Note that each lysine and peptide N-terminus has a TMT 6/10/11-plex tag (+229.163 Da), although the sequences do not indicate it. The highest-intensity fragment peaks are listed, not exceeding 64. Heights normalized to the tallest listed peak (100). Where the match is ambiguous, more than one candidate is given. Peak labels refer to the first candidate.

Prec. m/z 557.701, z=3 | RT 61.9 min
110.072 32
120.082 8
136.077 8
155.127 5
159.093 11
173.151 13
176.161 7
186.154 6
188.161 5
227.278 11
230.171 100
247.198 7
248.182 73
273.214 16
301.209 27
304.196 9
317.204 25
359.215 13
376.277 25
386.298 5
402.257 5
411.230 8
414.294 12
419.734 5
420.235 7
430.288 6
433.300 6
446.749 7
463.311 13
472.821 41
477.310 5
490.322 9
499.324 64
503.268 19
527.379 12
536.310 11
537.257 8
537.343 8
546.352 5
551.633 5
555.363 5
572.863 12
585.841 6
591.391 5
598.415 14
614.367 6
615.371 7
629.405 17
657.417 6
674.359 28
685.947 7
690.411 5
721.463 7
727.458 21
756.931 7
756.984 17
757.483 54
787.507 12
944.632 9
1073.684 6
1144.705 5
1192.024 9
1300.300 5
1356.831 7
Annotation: 230.171 (tag ion), 273.214 (a1), 301.209 (b1), 376.277 (y1), 386.298 (a2), 414.294 (b2), 472.821 (y4(2+)), 490.322 (y2), 527.379 (b3), 537.343 (y5(2+)), 572.863 (y6(2+)), 591.391 (b7(2+)), 598.415 (b4), 629.405 (y7(2+)), 685.947 (y8(2+)), 727.458 (b5), 944.632 (y4), 1073.684 (y5), 1144.705 (y6)
Matches:
1. AILAEPKNK	0.99
Mods: only the fixed ones | Share of listed intensity explained: 37% | Taxon: Homo sapiens | Observed mass: 1670.081 Da | Order not fixed by the main ion series: P6-K7

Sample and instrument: Material from Homo sapiens was analysed. Recorded for this sample: strain: SK-MEL-28; material: melanoma cells. Enzyme: trypsin. The mass spectrometer used was Orbitrap Exploris 480, with HCD as the fragmentation method.